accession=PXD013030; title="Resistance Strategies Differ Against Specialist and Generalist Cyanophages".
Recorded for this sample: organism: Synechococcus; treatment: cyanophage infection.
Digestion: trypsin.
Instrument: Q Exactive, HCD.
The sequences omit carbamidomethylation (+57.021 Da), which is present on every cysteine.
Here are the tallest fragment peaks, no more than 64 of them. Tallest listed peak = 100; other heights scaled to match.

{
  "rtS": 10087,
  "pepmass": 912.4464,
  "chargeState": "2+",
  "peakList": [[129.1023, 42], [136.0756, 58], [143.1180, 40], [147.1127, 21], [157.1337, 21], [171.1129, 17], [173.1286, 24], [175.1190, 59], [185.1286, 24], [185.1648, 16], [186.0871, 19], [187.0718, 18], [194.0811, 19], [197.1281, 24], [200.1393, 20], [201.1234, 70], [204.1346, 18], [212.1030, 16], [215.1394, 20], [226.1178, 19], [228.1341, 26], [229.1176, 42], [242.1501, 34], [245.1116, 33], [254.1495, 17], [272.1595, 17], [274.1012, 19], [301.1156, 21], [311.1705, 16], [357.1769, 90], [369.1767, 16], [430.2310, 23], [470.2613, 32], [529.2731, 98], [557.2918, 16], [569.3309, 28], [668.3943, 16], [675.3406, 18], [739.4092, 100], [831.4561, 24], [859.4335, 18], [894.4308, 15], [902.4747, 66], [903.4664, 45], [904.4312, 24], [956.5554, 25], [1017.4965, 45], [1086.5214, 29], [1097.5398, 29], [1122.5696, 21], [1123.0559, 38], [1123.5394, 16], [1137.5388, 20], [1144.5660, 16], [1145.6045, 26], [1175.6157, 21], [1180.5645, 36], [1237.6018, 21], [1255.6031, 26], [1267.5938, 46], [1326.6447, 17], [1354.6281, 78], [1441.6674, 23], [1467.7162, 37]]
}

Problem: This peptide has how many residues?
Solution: Its length is 15 residues.

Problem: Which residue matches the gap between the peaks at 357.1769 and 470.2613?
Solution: A difference of 113.0844 is observed; it matches leucine or isoleucine (L/I), residue mass 113.0841.

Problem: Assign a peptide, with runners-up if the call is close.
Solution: DLQLSSYDYPLPQER
ID confidence: very strong

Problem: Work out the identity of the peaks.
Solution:
136.08  immonium Y
175.12  y1
201.12  a2
226.12  internal PQ
229.12  b2
242.15  internal LQ
357.18  b3
470.26  b4
529.27  y4
557.29  b5
739.41  y6
902.47  y7
1017.50  y8
1180.56  y9
1267.59  y10
1354.63  y11
1467.72  y12

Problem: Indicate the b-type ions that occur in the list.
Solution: b2, b3, b4 and b5.

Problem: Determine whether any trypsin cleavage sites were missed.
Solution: None were missed.